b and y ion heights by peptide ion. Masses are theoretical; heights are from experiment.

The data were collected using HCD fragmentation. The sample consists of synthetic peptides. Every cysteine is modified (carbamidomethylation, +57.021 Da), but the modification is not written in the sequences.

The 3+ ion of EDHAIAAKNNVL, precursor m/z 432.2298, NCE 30
132.102 100 y1
382.136 36 b3
453.173 59 b4
532.760 47 b10^2+
566.257 47 b5
637.294 36 b6
708.331 56 b7

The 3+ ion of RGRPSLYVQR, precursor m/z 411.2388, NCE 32
175.119 86 y1
185.619 21 b3^2+
201.627 2 y3^2+
214.130 8 b2
277.662 7 b5^2+
283.158 2 y4^2+
303.178 35 y2
334.204 15 b6^2+
370.231 3 b3
402.246 82 y3
415.735 68 b7^2+
431.743 2 y7^2+
465.269 41 b8^2+
467.284 4 b4
529.299 30 b9^2+
538.304 64 y9^2+
565.309 100 y4
667.400 3 b6
678.393 24 y5
765.425 15 y6
830.463 6 b7
862.478 27 y7

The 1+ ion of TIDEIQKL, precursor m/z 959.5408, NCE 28
215.139 13 b2
260.197 21 y2
330.166 21 b3
388.255 37 y3
459.209 100 b4
501.340 20 y4
572.293 48 b5
630.382 20 y5
700.351 23 b6
745.409 30 y6

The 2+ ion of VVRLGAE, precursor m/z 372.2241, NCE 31
148.060 48 y1
199.144 5 b2
219.098 13 y2
355.245 12 b3
525.351 33 b5
545.304 89 y5
596.388 33 b6
644.373 100 y6

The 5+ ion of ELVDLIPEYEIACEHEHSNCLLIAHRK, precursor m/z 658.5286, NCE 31
147.113 3 y1
220.640 3 y3^2+
243.134 39 b2
256.159 7 y4^2+
303.214 10 y2
312.701 18 y5^2+
342.202 22 b3
369.243 10 y6^2+
440.273 25 y3
457.229 51 b4
505.800 3 y8^2+
511.310 81 y4
562.821 3 y9^2+
570.313 87 b5
581.962 1 y14^3+
606.338 12 y10^2+
624.394 100 y5
635.305 16 y15^3+
658.984 49 y16^3+
674.867 22 y11^2+
683.397 25 b6
696.679 54 y17^3+
737.478 67 y6
739.388 15 y12^2+
739.693 36 y18^3+
794.048 75 y19^3+
807.918 18 y13^2+
837.062 21 y20^3+
850.562 15 y7
869.413 94 y21^3+
872.439 15 y14^2+
909.493 3 b8
952.454 30 y15^2+
987.973 61 y16^2+
1010.593 6 y8
1044.515 30 y17^2+
1109.036 15 y18^2+
1124.636 3 y9
1190.568 21 y19^2+
1211.668 4 y10
1255.089 3 y20^2+
1348.727 3 y11